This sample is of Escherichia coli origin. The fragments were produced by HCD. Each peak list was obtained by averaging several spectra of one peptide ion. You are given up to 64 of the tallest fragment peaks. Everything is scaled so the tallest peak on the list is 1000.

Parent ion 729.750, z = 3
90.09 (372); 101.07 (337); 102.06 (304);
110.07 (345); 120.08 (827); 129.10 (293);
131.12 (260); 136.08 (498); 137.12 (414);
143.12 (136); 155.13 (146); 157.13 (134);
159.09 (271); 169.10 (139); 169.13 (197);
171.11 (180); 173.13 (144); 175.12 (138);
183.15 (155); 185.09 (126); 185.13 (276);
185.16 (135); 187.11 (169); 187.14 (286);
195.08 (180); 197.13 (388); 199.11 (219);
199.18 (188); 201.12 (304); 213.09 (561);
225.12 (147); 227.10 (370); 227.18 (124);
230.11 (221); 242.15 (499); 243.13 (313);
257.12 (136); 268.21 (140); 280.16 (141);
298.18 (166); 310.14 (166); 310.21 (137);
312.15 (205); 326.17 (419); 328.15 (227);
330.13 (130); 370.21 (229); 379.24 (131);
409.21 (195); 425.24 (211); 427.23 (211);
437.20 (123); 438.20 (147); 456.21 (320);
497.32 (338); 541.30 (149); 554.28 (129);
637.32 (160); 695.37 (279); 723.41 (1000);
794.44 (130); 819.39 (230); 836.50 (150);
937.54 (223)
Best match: LQQPDIVETLITLPETQLK(+8) 99%
Elemental formula: C92[13C]6H167N21[15N]2O32
Theoretical neutral mass: 2186.2289 Da
Intensity explained: 37%
Protein's organism: Escherichia coli
Interpreted peaks:
mz,ion
723.41,y6
242.15,b2
326.17,PDI internal
137.12,y1-H2O
497.32,y4
101.07,imm Q
456.21,PETQ internal
102.06,imm E
695.37,b6
370.21,b3
328.15,PET internal
937.54,y8
425.24,PDIV internal
310.14,PET-H2O internal
836.50,y7
225.12,b2-NH3
155.13,y1
268.21,y2
379.24,y3-NH3
794.44,b7
554.28,PDIVE internal